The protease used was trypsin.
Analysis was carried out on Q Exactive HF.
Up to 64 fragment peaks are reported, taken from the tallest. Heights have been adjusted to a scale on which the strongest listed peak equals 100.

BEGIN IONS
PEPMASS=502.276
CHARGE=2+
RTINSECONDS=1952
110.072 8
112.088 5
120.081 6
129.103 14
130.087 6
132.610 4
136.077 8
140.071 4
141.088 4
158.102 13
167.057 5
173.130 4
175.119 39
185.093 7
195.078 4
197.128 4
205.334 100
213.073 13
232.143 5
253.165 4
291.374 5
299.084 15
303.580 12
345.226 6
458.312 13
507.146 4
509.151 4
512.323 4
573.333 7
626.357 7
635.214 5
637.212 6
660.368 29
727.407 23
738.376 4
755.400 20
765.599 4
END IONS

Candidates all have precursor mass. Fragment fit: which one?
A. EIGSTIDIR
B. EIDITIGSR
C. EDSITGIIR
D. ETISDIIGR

D, namely ETISDIIGR. For the b and y ions, the match counts are 1 for A, 1 for B, 2 for C and 6 for D.

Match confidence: almost certain
What each peak is:
immonium R-NH3	112.088
y1	175.119
y2	232.143
y3	345.226
y4	458.312
y5	573.333
y6	660.368